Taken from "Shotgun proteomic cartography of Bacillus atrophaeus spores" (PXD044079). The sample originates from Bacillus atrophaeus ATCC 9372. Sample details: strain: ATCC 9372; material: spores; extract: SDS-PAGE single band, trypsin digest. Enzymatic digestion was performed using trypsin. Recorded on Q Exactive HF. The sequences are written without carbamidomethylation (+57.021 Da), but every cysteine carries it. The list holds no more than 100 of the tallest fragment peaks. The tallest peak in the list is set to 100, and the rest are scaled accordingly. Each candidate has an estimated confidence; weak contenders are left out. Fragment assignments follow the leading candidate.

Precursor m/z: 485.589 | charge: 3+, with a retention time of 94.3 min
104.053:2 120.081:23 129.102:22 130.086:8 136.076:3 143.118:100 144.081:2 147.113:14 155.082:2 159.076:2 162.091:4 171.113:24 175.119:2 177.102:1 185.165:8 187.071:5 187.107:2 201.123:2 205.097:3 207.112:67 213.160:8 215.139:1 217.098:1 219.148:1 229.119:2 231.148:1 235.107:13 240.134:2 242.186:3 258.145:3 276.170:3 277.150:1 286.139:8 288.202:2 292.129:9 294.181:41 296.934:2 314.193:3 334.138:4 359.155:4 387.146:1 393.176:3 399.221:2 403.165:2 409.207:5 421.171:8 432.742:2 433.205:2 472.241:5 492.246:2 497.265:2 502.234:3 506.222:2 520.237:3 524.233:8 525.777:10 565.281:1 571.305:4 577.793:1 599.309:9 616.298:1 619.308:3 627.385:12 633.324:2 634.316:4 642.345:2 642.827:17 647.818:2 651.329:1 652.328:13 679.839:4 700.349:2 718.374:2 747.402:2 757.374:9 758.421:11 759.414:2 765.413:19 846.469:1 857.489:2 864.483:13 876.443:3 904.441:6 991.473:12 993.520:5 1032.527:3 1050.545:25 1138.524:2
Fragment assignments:
  147.113 y1 +K
  294.181 y2 +F
  409.207 y3 +D
  524.233 y4 +D
  652.328 y5 +K
  765.413 y6 +L
  864.483 y7 +V
  432.742 y7²⁺
  993.520 y8 +E
  497.265 y8²⁺
  1050.545 y9 +G
  525.777 y9²⁺
  599.309 y10²⁺ +F
  642.827 y11²⁺ +S
  171.113 b2 +AV
  258.145 b3 +S
  129.102 y1-H2O
  130.086 y1-NH3
  276.170 y2-H2O
  506.222 y4-H2O
  634.316 y5-H2O
  747.402 y6-H2O
  846.469 y7-H2O
  1032.527 y9-H2O
  240.134 b3-H2O
  143.118 a2
  159.076 int(GE-CO)
  177.102 int(FG-CO)
  185.165 int(VL-CO)
  187.071 int(GE)
  187.107 int(VS)
  201.123 int(EV-CO)
  205.097 int(FG)
  207.112 int(SF-CO)
  213.160 int(VL)
  217.098 int(SF-H2O)
  229.119 int(EV)
  235.107 int(SF)
  242.186 int(LK)
  286.139 int(GEV)
  292.129 int(SFG)
  334.138 int(FGE)
  359.155 int(KDD)
  399.221 int(GEVL)
  421.171 int(SFGE)
  433.205 int(FGEV)
  472.241 int(LKDD)
  120.081 Imm-F
Top candidate: AVSFGEVLKDDFK (99%)
PTMs: none; Monoisotopic mass: 1453.7453 Da; Bonds covered: 11 of 12; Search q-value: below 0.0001; Order not shown by the fragments: A1-V2